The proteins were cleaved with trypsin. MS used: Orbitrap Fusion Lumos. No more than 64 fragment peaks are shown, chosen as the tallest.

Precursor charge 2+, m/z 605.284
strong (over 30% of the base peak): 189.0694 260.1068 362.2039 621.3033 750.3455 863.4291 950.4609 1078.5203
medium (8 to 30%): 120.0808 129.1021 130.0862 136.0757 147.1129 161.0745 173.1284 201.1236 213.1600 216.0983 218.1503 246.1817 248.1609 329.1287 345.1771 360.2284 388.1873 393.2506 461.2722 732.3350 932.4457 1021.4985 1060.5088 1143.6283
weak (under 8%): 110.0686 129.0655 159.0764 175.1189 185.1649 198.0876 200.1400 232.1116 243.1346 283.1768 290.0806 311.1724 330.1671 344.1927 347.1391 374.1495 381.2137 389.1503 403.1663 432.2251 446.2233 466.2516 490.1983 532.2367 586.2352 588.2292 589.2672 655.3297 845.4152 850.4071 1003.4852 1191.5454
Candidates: {"MGASLEC(cam)VNTK": "high, 99%"}
Modified residues: carbamidomethylation on C7 | Molecular formula: C48H84N14O18S2 | Theoretical neutral mass: 1208.5529 Da | Explained intensity: 79% | Backbone bonds with an ion: 10 of 10 | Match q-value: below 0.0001 | Measured neutral mass: 1208.553 Da | Order taken from the database: none
Ions assigned: int. GA (129.0655), y1-H2O (129.1021), y1-NH3 (130.0862), y1 (147.1129), int. AS (159.0764), a2 (161.0745), int. SL-CO (173.1284), b2 (189.0694), int. NT-H2O (198.0876), int. SL (201.1236), int. NT (216.0983), a3 (232.1116), int. LE (243.1346), y2 (248.1609), b3 (260.1068), int. EC(cam) (290.0806), b4-H2O (329.1287), int. SLE (330.1671), y3-H2O (344.1927), y3-NH3 (345.1771), b4 (347.1391), y3 (362.2039), int. C(cam)VN (374.1495), int. EC(cam)V (389.1503), int. LEC(cam) (403.1663), y4 (461.2722), int. SLEC(cam) (490.1983), b6 (589.2672), y5 (621.3033), y6-H2O (732.3350), y6 (750.3455), y7-H2O (845.4152), y7 (863.4291), y8-H2O (932.4457), y8 (950.4609), y9-H2O (1003.4852), y9 (1021.4985), y10-H2O (1060.5088), y10 (1078.5203)